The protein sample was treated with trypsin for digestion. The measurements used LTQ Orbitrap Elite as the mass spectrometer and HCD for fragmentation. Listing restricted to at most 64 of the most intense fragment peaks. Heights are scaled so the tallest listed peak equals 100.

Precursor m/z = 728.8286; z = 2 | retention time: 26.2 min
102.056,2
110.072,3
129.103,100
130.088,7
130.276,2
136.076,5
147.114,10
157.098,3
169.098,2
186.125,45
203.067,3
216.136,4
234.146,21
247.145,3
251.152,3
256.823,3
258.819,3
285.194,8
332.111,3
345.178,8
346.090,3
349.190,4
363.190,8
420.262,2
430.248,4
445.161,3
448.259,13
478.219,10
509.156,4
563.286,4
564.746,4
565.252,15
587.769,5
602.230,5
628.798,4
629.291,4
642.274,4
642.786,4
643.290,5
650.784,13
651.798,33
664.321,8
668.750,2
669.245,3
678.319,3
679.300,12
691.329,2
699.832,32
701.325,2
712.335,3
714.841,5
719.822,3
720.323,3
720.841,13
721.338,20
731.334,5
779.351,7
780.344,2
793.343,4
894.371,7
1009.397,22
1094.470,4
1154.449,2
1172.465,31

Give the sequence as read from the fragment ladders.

For precursor m/z 728.8286 and charge 2+: neutral mass 1455.643 Da.

y ions: C-terminus first, starting mass water plus a proton (19.018):
y1 147.114: +128.096 = K
y2 234.146: +87.032 = S
y3 363.190: +129.044 = E
y4 478.219: +115.029 = D
y5 565.252: +87.033 = S
y6 664.321: +99.069 = V
y7 779.351: +115.030 = D
y8 894.371: +115.020 = D
y9 1009.397: +115.026 = D
y10 1172.465: +163.068 = Y
Delta (MH+ - last y): 284.18 = a gap that fits K + R (order open)

For the b series, read from the N-terminus and start from a proton (1.007):
b? 157.098: +156.091 = a gap that fits R, or G + V (order open)
b? 285.194: +128.096 = K
b? 448.259: +163.065 = Y
b? 563.286: +115.027 = D
b? 678.319: +115.033 = D
b? 793.343: +115.024 = D
b? 1094.470: +301.127 = a gap, not read here
The whole peptide (MH+ - H2O) lies 344.17 above the last b ion, matching a gap, not read here

These singly charged ions give only part of the sequence: {156.091}KYDDDVSDESK.

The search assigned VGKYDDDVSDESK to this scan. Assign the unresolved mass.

156.091 = VG (calculated 156.090)
Whole peptide: calculated 1455.637 Da, measured 1455.643.

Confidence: 99%
Explained peaks: 129.103 (a2) | 186.125 (int GK) | 1172.465 (y10) | 1009.397 (y9) | 234.146 (y2) | 565.252 (y5) | 448.259 (b4) | 650.784 (y11^2) | 679.300 (y12^2) | 478.219 (y4) | 147.114 (y1) | 285.194 (b3) | 664.321 (y6) | 345.178 (y3-H2O) | 363.190 (y3) | 779.351 (y7) | 894.371 (y8) | 130.088 (y1-NH3) | 136.076 (immonium Y) | 216.136 (y2-H2O) | 793.343 (b7) | 563.286 (b5) | 642.274 (y11-NH3^2) | 1094.470 (b10) | 349.190 (int GKY) | 430.248 (b4-H2O) | 509.156 (int YDDD) | 346.090 (int DDD) | 678.319 (b6) | 332.111 (int SDE) | 157.098 (b2) | 720.323 (precursor-NH3^2) | 203.067 (int SD) | 719.822 (precursor-H2O^2) | 445.161 (int DDDV) | 420.262 (a4) | 1154.449 (y10-H2O) | 102.056 (immonium E)